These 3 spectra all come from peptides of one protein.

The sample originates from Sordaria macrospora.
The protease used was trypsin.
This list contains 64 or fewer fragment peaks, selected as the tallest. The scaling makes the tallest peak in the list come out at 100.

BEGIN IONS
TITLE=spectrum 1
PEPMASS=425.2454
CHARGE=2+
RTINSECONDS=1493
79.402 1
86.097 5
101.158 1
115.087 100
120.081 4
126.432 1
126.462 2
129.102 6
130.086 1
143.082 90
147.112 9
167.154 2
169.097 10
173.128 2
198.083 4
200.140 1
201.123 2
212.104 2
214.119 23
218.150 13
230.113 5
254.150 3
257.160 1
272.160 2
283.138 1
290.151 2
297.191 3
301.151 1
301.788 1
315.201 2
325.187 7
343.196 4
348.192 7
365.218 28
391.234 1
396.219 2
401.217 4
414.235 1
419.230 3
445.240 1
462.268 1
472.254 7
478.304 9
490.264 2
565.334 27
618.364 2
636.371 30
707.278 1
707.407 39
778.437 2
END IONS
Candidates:
1. AAAASIFAK, probability 99%
Peak labels: L/I immonium 86.097; a2+ 115.087; F immonium 120.081; y1-H2O+ 129.102; y1-NH3+ 130.086; b2+ 143.082; y1+ 147.112; y2-H2O+ 200.140; y2-NH3+ 201.123; AAS-H2O internal 212.104; b3+ 214.119; y2+ 218.150; AAS internal 230.113; ASI-H2O internal 254.150; ASI internal 272.160; AAAS internal 301.151; AASI internal 343.196; y3-NH3+ 348.192; y3+ 365.218; ASIF internal 419.230; y4+ 478.304; y5+ 565.334; y6-H2O+ 618.364; y6+ 636.371; y7+ 707.407

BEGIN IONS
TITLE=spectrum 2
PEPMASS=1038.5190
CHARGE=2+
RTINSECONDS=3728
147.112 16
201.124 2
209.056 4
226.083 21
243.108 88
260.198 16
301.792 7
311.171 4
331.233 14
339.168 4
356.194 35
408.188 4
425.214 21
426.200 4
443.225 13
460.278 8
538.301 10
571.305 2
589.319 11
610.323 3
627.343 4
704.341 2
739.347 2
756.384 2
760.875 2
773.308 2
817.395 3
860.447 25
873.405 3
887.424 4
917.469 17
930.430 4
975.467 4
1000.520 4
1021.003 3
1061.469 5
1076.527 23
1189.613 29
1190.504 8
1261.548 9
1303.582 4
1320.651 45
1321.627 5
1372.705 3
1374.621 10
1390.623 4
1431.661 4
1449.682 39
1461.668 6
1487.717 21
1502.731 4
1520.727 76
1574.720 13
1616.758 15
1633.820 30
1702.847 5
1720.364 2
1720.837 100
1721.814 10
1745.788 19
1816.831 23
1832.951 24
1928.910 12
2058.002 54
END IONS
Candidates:
1. NQISLAEMITDRDEEALK, probability 99%
Peak labels: y1+ 147.112; IS internal 201.124; b2-NH3+ 226.083; b2+ 243.108; y2+ 260.198; y3+ 331.233; b3-NH3+ 339.168; b3+ 356.194; b4-H2O+ 425.214; b4-NH3+ 426.200; b4+ 443.225; y4+ 460.278; b5-H2O+ 538.301; y5-H2O+ 571.305; y5+ 589.319; b6-NH3+ 610.323; b6+ 627.343; y6+ 704.341; b7+ 756.384; y13++ 760.875; y14++ 817.395; y7+ 860.447; b15++ 873.405; b8+ 887.424; y16++ 917.469; y8+ 975.467; b9+ 1000.520; y9+ 1076.527; y10+ 1189.613; y11+ 1320.651; b12+ 1372.705; y12-H2O+ 1431.661; y12+ 1449.682; b13+ 1487.717; y13-H2O+ 1502.731; y13+ 1520.727; b14+ 1616.758; y14+ 1633.820; y15-H2O+ 1702.847; y15+ 1720.837; b15+ 1745.788; b16+ 1816.831

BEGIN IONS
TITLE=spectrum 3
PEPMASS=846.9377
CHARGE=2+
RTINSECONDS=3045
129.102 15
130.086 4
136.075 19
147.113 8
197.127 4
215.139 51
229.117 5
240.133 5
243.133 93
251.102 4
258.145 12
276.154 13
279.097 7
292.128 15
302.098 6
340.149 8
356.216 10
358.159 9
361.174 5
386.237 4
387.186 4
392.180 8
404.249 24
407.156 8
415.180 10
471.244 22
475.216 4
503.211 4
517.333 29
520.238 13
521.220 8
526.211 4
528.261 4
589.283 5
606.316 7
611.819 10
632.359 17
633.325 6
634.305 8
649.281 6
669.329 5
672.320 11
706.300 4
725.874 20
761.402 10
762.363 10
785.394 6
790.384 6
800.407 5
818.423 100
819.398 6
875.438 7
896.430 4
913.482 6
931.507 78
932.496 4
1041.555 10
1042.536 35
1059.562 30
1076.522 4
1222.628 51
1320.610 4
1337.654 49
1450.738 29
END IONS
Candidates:
1. LELDYQLGEDIKEK, probability 99%
Peak labels: y1-H2O+ 129.102; y1-NH3+ 130.086; Y immonium 136.075; y1+ 147.113; a2+ 215.139; LD internal 229.117; b2+ 243.133; DY-CO internal 251.102; y2-H2O+ 258.145; y2+ 276.154; DY internal 279.097; YQ internal 292.128; GED internal 302.098; ELD-H2O internal 340.149; b3+ 356.216; ELD internal 358.159; y3-H2O+ 386.237; LDY internal 392.180; y3+ 404.249; DYQ internal 407.156; LGED internal 415.180; b4+ 471.244; y4+ 517.333; LDYQ internal 520.238; ELDY internal 521.220; a5+ 606.316; y10++ 611.819; y5+ 632.359; b5+ 634.305; y11++ 669.329; y12++ 725.874; y6+ 761.402; b6+ 762.363; y7-H2O+ 800.407; y7+ 818.423; y8+ 931.507; y9-H2O+ 1041.555; y9-NH3+ 1042.536; y9+ 1059.562; y10+ 1222.628; y11+ 1337.654; y12+ 1450.738

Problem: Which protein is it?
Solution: Nucleosome assembly protein (SMACR_04506, A0A8S9A309).

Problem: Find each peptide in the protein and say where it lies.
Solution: AAAASIFAK (151-159), NQISLAEMITDRDEEALK (289-306), LELDYQLGEDIKEK (426-439).

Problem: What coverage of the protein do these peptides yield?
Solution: A total of 41 of 509 residues (8%).